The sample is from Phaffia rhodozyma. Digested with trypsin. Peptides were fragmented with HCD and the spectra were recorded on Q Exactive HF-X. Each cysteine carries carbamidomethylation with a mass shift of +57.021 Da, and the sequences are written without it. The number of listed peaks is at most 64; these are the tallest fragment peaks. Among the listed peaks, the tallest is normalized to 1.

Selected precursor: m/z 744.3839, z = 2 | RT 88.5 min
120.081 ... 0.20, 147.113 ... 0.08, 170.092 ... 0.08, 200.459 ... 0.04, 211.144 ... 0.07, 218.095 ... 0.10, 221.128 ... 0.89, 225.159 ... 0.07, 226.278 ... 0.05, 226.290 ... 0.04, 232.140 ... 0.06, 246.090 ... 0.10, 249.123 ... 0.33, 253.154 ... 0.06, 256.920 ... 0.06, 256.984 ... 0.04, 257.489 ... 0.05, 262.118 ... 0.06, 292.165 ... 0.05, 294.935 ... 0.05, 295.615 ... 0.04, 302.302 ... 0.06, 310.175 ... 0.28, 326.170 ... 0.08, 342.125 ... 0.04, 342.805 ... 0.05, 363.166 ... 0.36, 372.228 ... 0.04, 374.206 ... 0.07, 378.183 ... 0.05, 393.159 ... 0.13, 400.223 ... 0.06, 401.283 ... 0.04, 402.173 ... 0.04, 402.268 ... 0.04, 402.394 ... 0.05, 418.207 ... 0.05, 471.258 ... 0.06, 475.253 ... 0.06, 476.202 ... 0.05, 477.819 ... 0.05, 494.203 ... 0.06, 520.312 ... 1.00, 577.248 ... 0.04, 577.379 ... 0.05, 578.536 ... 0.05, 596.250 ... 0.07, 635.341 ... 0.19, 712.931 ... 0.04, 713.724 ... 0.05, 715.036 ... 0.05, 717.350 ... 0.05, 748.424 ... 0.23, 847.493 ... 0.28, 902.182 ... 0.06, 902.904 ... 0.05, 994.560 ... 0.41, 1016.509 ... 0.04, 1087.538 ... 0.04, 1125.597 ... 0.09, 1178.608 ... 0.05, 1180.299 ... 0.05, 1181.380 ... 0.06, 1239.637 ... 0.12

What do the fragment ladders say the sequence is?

Since the precursor at m/z 744.3839 has charge 2+, its neutral mass is 1486.753 Da.

y series, read from the C-terminus, starting from water plus a proton (19.018):
y1 147.113: +128.095 = K
y2 310.175: +163.062 = Y
y4 520.312: +210.137 = possibly L/I + P
y5 635.341: +115.029 = D
y6 748.424: +113.083 = L/I
y7 847.493: +99.069 = V
y8 994.560: +147.067 = F
y9 1125.597: +131.037 = M
y10 1239.637: +114.040 = N
Subtract the last y ion from the whole peptide (MH+): 248.12 = possibly F + T

b-ion ladder, read starting at the N-terminus, from a single proton (1.007):
b2 249.123: +248.116 = possibly F + T
b3 363.166: +114.043 = N
b4 494.203: +131.037 = M

The steps fix [248.116 Da]NMFVLD[210.137 Da]YK, where a mass stands for residues that they leave open. L stands for leucine or isoleucine, which have the same mass.

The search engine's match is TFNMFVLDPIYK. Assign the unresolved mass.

248.116: TF, 248.116 by calculation
210.137: PI, 210.137 by calculation
Calculated mass 1486.753 Da; observed 1486.753 Da.

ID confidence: secure
Peak annotations: 120.08 Imm-F, 147.11 y1, 211.14 int PI, 218.10 int NM-CO, 221.13 a2, 246.09 int NM, 249.12 b2, 262.12 int FN, 292.17 y2-H2O, 310.18 y2, 326.17 int LDP, 363.17 b3, 374.21 int PIY, 378.18 int MFV, 393.16 int FNM, 475.25 int FVLD, 494.20 b4, 520.31 y4, 635.34 y5, 748.42 y6, 847.49 y7, 994.56 y8, 1125.60 y9, 1239.64 y10